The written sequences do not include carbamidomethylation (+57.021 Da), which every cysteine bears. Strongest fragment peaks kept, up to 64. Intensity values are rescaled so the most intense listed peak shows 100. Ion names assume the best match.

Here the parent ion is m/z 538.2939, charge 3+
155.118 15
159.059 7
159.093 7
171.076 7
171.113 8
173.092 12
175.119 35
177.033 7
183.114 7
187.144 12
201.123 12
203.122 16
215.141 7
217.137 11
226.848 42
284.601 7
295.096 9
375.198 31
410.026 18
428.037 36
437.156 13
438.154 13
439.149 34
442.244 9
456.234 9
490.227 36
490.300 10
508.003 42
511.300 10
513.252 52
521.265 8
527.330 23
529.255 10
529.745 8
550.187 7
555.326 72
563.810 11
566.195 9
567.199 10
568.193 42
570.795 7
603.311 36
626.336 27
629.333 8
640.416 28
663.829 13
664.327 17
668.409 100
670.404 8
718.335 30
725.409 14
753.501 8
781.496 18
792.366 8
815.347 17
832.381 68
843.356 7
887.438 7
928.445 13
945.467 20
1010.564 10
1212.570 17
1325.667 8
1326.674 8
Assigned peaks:
- y1, 175.119
- y3, 375.198
- y4, 490.227
- y5, 603.311
- y6, 718.335
- y7, 832.381
- y8, 945.467
- b4, 442.244
- b5, 555.326
- b6, 668.409
- b7, 781.496
- b9, 1010.564
- y7-NH3, 815.347
- y8-NH3, 928.445
- y9-NH3^2, 521.265
- a5, 527.330
- a6, 640.416
- a7, 753.501
- internal TI-CO, 187.144
- internal TI, 215.141
Proposed sequence: SRPTIIINDLDAER [0.99]
Chemical formula: C68H117N21O24; Theoretical neutral mass: 1611.8580 Da; Backbone bonds with an ion: 9 of 13; Organism: Escherichia coli; Neutral mass: 1611.860 Da

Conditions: Taxonomy: Escherichia coli. The sample: material: cells. The protease here was trypsin. Fragmentation was done with HCD.